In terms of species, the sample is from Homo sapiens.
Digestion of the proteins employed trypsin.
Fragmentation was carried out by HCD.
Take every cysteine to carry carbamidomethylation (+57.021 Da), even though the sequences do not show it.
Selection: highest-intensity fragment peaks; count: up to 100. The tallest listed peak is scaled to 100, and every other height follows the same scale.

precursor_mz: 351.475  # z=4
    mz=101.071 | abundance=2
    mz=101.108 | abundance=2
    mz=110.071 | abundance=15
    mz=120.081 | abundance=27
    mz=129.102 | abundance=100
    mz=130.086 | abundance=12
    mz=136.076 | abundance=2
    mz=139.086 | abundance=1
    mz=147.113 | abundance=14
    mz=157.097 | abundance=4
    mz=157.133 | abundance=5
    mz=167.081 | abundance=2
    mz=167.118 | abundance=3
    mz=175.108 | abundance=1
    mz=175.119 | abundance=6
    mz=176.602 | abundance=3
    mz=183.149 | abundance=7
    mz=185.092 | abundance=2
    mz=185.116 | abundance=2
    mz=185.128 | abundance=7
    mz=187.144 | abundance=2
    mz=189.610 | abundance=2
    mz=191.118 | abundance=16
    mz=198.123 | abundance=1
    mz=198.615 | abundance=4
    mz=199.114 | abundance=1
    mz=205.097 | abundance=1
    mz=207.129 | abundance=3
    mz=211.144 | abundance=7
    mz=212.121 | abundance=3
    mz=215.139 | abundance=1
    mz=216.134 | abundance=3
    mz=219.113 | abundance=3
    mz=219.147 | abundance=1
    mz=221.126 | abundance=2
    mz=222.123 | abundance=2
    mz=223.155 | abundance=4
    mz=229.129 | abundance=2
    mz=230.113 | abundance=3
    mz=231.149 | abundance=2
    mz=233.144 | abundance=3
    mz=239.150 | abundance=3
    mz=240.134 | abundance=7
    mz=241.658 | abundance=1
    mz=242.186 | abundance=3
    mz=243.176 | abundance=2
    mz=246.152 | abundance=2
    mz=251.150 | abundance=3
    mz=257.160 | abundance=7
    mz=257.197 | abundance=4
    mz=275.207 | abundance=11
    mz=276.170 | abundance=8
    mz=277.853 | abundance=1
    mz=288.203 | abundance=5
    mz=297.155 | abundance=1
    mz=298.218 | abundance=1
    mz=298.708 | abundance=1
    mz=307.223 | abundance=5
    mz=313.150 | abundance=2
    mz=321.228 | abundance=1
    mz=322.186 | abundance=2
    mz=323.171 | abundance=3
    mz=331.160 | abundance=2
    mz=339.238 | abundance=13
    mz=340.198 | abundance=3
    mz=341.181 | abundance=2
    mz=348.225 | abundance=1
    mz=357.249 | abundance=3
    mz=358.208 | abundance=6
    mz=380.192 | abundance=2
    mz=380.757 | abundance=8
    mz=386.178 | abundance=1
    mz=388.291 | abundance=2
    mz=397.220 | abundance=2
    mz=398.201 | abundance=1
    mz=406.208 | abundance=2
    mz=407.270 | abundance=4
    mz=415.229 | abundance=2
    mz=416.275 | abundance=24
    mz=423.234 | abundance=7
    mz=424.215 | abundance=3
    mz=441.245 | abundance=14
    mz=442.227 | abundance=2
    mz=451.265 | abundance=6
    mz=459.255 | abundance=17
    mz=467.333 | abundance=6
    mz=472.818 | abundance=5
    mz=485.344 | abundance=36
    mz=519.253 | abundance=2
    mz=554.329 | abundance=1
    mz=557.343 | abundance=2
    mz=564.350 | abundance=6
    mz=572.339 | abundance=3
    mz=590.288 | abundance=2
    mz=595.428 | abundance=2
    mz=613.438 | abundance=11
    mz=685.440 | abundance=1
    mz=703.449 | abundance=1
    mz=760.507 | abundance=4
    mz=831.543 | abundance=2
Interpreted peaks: 147.113 -> y1 +K, 275.207 -> y2 +K, 388.291 -> y3 +I, 485.344 -> y4 +P, 243.176 -> y4++, 613.438 -> y5 +K, 307.223 -> y5++, 760.507 -> y6 +F, 380.757 -> y6++, 831.543 -> y7 +A, 416.275 -> y7++, 277.853 -> y7+++, 472.818 -> y8++ +L, 257.160 -> b2 +KQ, 358.208 -> b3 +T, 459.255 -> b4 +T, 572.339 -> b5 +L, 129.102 -> y1-H2O, 130.086 -> y1-NH3, 257.197 -> y2-H2O, 467.333 -> y4-H2O, 298.708 -> y5-NH3++, 239.150 -> b2-H2O, 240.134 -> b2-NH3, 120.081 -> b2-H2O++, 340.198 -> b3-H2O, 341.181 -> b3-NH3, 441.245 -> b4-H2O, 442.227 -> b4-NH3, 221.126 -> b4-H2O++, 554.329 -> b5-H2O, 101.108 -> a1, 157.133 -> int(LA-CO), 183.149 -> int(PI-CO), 185.128 -> int(LA), 187.144 -> int(TL-CO), 191.118 -> int(AF-CO), 211.144 -> int(PI), 215.139 -> int(TL), 219.113 -> int(AF), 230.113 -> int(QT), 242.186 -> int(IK), 276.170 -> int(FK), 313.150 -> int(QTT-H2O), 331.160 -> int(QTT), 339.238 -> int(KPI), 101.071 -> imm(Q)
Leading candidate: KQTTLAFKPIKK - 0.99
Mods: none | Theoretical neutral mass: 1401.8708 Da | Matched intensity: 75% | Cleavages seen: 10 of 11 | Protein: DNA topoisomerase 2-alpha (TOP2A, P11388) | Precursor neutral mass: 1401.871 Da | Order taken from the database: K1-Q2